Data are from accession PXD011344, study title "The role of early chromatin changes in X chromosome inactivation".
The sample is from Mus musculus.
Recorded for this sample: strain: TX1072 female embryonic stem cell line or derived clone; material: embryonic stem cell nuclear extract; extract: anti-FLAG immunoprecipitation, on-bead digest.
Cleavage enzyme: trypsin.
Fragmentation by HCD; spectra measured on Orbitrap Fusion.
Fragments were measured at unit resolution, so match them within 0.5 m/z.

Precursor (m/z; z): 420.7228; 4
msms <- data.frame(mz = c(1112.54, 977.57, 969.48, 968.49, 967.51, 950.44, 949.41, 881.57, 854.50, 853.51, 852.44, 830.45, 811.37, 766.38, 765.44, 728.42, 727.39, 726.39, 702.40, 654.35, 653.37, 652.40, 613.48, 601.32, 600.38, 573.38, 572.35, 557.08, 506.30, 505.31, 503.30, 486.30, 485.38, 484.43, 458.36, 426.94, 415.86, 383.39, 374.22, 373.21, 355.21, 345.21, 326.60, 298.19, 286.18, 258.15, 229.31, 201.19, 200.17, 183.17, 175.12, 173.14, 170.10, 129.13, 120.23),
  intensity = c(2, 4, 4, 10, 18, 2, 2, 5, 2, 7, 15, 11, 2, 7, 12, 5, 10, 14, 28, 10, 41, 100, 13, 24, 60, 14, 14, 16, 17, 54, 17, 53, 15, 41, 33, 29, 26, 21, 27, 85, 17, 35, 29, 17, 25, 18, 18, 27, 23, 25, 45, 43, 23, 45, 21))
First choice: RESLNIDSIFSKDR
Confidence: 99%
Next best: none close
Modified residues: none
Chemical formula: C71H118N22O25
Calculated monoisotopic mass: 1678.8638 Da
Precursor error: -1.0 ppm
Explained intensity: 71%
Protein: Ubiquitin carboxyl-terminal hydrolase 54 (Usp54, Q8BL06)
Taxon: Mus musculus
Residues the ladder does not order: R1-E2, S11-D13
Peak assignments: {"y(5)": 652.40, "b(3)": 373.21, "b(5)": 600.38, "y(4)": 505.31, "b(4)": 486.30, "a(1)": 129.13, "y(1)": 175.12, "y(5) isotope": 653.37, "y(8)^2+": 484.43, "a(3)": 345.21, "b(8)^2+": 458.36, "y(7)^2+": 426.94, "y(5)^2+": 326.60, "b(3) isotope": 374.22, "b(2)": 286.18, "b(5) isotope": 601.32, "y(6)^2+": 383.39, "imm. F": 120.23, "y(8)": 967.51, "a(2)": 258.15, "b(3)-H2O": 355.21, "y(4) isotope": 506.30, "y(7)": 852.44, "a(5)": 572.35, "y(6)": 765.44, "y(8) isotope": 968.49, "y(7) isotope": 853.51, "y(6) isotope": 766.38, "y(8)-NH3": 950.44, "y(8)-H2O": 949.41, "b(7)-NH3": 811.37}